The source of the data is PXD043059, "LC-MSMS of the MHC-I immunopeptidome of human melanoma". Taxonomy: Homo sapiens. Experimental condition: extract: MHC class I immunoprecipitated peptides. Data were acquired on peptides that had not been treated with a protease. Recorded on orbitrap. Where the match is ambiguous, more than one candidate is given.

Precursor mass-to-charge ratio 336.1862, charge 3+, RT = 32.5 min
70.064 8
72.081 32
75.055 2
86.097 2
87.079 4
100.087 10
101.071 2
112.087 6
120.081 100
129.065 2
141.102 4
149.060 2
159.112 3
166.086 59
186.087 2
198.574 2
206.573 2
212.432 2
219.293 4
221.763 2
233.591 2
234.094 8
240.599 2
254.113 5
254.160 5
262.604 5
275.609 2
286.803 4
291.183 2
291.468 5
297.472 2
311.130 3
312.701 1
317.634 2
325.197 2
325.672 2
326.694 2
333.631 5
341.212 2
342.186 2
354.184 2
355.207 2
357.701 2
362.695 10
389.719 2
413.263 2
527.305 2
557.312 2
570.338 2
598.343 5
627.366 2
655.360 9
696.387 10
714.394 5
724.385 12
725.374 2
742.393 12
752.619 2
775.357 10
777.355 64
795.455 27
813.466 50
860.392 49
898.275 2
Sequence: GQRKGAGSVF
Certainty: 0.99
Competing matches: none found
PTMs: none
Molecular formula: C43H71N15O13
Monoisotopic mass: 1005.5356 Da
Precursor error: +1.2 ppm
Share of listed intensity explained: 44%
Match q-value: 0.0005
Organism: Homo sapiens
Measured neutral mass: 1005.537 Da
Residues the ladder does not order: G1-Q2, K4-G5
Marked peaks: 72.08 -> imm(V), 101.07 -> imm(Q), 112.09 -> imm(R-17), 120.08 -> imm(F), 129.07 -> int GA, 166.09 -> y1, 186.09 -> b2, 342.19 -> b3, 362.70 -> b8-18^2+, 413.26 -> int QRK, 527.31 -> b5, 598.34 -> b6, 627.37 -> a7, 655.36 -> b7, 724.39 -> b8-18, 725.37 -> b8-17, 742.39 -> b8